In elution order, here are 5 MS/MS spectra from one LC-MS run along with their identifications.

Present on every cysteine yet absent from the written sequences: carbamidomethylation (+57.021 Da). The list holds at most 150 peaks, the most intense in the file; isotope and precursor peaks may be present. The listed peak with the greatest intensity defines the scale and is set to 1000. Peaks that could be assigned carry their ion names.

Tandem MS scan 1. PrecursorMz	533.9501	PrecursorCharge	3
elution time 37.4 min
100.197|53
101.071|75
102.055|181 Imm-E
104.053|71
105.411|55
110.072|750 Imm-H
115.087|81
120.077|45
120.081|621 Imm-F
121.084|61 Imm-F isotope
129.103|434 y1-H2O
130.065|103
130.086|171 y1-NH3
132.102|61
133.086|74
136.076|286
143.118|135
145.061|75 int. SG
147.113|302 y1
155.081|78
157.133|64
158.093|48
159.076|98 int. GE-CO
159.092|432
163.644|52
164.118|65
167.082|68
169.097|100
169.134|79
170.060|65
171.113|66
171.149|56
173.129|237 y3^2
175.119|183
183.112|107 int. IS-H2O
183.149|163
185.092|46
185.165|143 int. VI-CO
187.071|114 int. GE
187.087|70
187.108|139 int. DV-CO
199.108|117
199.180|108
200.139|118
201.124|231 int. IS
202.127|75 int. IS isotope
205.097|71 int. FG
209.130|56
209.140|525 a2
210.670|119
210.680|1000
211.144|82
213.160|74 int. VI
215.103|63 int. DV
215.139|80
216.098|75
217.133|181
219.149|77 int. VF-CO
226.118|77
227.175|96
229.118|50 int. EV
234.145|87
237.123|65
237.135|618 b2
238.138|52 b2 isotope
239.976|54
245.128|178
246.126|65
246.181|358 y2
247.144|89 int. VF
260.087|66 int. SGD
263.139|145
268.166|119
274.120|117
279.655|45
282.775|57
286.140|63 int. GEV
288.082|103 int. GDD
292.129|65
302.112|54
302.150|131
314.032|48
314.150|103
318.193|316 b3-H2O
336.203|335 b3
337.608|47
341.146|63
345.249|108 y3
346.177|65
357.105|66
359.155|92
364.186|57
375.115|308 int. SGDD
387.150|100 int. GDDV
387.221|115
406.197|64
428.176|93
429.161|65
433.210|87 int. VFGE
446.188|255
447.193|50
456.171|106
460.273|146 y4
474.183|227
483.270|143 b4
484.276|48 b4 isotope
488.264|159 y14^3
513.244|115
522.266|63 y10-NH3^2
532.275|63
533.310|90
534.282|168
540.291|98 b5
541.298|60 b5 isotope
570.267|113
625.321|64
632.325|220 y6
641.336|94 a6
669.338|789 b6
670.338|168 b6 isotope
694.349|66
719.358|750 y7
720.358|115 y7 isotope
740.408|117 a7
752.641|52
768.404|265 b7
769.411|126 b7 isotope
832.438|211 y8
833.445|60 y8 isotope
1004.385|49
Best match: HVVFGEVISGDDVVK (prob. 0.99)
Precursor mass error: -1.2 ppm | Intensity explained: 57%

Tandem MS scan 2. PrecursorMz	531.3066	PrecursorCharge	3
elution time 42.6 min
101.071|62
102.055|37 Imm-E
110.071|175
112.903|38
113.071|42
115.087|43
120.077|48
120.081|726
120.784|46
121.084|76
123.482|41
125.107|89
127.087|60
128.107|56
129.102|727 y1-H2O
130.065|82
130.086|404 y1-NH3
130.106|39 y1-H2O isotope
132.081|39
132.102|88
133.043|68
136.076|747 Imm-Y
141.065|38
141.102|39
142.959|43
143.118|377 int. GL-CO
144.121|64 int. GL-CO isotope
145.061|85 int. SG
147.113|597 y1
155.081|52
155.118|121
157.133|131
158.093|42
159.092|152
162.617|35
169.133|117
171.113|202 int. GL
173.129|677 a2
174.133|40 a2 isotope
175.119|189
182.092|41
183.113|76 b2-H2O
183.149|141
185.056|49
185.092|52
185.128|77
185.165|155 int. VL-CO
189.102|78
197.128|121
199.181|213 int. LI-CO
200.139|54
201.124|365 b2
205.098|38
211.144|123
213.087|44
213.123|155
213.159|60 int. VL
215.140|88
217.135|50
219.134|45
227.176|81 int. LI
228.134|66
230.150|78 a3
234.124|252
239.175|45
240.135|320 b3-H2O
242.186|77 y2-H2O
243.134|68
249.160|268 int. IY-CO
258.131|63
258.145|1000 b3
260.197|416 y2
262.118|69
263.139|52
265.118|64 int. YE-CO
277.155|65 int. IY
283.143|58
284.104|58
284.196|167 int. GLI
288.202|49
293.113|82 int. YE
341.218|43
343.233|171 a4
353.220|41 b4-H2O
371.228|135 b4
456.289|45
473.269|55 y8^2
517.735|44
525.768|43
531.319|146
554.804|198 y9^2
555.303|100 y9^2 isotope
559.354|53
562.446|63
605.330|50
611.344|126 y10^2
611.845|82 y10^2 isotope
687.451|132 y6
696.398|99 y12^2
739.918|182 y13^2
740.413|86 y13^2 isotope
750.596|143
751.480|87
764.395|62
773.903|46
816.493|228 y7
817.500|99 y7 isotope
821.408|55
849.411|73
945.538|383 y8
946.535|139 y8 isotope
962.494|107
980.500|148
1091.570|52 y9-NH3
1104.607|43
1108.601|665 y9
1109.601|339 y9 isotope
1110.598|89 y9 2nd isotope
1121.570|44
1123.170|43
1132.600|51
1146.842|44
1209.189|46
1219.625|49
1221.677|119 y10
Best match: ISGLIYEETRAVLK (prob. 0.99)
Precursor mass error: -0.1 ppm | Intensity explained: 64%

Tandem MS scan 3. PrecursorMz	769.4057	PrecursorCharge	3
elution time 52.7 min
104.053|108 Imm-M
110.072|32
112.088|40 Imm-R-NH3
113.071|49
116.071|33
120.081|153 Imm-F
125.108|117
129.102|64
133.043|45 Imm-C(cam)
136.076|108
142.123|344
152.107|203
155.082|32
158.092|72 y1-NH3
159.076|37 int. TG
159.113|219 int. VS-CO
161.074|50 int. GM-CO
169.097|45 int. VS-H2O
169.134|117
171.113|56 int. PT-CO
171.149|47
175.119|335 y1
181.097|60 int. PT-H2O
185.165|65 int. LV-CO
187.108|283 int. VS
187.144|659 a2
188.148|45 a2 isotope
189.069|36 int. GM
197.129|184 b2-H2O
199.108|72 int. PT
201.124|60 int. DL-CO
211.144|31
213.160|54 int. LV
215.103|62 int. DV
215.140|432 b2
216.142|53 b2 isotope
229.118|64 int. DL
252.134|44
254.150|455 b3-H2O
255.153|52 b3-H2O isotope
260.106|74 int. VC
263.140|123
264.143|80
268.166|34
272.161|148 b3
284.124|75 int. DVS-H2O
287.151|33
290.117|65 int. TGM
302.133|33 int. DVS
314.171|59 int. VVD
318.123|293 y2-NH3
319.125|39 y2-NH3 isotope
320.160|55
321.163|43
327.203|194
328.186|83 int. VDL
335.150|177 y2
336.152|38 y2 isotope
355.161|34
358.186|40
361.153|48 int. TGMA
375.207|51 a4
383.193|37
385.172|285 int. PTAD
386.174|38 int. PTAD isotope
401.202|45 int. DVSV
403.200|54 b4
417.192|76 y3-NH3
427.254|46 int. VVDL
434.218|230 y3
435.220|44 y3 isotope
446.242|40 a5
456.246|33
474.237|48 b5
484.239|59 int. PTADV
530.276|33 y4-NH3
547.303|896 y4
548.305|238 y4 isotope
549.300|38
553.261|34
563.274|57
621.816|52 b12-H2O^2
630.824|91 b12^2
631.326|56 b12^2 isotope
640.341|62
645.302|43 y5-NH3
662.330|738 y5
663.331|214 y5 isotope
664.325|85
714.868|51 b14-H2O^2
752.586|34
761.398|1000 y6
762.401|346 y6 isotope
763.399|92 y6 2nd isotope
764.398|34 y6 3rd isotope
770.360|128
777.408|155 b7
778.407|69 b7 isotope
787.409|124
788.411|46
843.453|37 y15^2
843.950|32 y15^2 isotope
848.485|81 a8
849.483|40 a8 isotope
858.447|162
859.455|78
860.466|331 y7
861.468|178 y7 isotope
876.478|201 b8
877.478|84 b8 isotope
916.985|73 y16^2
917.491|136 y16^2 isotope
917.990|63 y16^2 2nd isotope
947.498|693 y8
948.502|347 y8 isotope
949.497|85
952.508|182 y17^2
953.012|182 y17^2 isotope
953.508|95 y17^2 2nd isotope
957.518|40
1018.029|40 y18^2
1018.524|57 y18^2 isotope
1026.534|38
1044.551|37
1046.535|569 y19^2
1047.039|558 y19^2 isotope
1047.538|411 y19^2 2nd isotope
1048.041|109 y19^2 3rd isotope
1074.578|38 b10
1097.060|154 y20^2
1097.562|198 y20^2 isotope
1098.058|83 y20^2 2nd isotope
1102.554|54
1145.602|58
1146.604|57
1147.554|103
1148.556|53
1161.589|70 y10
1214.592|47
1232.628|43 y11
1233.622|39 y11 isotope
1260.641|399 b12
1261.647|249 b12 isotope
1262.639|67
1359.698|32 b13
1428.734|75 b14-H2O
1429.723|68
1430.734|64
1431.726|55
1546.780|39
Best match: LTGMAFRVPTADVSVVDLVCR (prob. 0.99)
Precursor mass error: +1.3 ppm | Intensity explained: 81%

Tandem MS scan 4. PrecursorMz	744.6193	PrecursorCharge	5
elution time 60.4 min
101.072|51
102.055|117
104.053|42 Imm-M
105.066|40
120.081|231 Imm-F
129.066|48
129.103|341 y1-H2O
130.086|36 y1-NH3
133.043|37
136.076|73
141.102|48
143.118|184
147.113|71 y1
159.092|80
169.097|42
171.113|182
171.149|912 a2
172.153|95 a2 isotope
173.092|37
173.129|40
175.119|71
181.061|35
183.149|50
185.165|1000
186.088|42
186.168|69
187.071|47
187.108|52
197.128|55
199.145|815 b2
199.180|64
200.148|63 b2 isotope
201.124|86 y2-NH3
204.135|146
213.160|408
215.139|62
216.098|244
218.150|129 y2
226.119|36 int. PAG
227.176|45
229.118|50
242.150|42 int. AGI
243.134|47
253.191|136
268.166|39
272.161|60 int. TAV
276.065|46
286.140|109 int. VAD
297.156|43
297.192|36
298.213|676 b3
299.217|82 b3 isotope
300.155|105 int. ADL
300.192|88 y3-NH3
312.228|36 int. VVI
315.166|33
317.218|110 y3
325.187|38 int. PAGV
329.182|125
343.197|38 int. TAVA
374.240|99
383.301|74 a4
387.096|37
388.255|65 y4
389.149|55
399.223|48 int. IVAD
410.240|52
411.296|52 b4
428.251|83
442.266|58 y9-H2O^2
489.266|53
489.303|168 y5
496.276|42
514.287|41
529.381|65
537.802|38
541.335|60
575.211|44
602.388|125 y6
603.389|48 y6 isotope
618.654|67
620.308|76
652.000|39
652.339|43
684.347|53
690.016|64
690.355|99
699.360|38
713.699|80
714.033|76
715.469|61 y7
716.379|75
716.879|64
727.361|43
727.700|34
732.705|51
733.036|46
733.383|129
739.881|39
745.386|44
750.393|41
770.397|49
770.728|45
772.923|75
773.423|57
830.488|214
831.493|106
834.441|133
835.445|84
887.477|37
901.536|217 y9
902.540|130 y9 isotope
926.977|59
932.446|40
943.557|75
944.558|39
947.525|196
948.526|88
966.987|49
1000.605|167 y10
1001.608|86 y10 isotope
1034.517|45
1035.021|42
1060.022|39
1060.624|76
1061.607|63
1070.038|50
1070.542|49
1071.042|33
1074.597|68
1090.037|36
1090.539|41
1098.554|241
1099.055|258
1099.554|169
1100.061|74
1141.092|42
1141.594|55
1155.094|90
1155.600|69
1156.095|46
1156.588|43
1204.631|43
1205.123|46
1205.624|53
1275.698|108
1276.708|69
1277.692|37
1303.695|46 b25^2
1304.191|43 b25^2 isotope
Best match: VVVIPAGVPRKPGMTRDDLFNTNAGIVADLITAVAK (prob. 0.90)
Precursor mass error: -0.1 ppm | Intensity explained: 38%

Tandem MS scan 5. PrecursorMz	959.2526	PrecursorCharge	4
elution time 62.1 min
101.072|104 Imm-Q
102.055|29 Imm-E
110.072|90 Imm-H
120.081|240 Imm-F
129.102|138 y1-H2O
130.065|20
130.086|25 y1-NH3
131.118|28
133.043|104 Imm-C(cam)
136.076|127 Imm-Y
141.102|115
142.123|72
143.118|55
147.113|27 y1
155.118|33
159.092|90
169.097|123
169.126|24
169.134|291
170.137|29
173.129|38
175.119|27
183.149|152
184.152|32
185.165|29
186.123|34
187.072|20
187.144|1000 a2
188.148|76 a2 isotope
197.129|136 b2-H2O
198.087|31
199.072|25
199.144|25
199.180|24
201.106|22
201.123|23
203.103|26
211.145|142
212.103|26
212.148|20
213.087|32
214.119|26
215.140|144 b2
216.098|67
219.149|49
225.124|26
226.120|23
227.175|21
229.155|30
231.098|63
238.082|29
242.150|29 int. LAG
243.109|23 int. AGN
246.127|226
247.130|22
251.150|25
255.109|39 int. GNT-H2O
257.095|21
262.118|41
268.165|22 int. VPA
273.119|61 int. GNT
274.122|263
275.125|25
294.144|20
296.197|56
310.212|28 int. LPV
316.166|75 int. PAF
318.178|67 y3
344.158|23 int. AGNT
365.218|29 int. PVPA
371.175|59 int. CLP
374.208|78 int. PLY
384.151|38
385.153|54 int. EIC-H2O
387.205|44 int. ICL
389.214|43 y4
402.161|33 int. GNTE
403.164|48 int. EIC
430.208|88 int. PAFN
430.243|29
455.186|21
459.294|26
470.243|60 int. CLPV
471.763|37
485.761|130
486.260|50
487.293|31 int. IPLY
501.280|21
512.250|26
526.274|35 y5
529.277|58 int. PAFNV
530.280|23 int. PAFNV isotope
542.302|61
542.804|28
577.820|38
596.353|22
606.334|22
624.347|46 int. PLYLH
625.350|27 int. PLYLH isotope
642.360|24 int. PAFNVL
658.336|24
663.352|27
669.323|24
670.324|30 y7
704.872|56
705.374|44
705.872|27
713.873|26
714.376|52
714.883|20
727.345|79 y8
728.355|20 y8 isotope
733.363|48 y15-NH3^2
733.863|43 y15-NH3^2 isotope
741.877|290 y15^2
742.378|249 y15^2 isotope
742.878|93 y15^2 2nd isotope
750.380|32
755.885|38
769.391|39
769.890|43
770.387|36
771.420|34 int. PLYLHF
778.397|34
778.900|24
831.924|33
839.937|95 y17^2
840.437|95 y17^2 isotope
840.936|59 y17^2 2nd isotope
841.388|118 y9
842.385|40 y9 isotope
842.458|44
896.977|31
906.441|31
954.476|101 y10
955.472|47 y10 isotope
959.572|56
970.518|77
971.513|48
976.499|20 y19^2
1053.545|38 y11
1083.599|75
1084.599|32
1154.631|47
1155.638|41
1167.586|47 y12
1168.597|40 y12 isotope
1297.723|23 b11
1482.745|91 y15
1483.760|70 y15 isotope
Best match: TIPLYLHFAQLAGNTEICLPVPAFNVLNGGSHAGNK (prob. 0.90)
Precursor mass error: +2.3 ppm | Intensity explained: 55%

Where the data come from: Organism: Macrostomum lignano. Sample conditions: strain: DV1. Digestion enzyme: trypsin. Instrument: Q Exactive; fragmentation: HCD.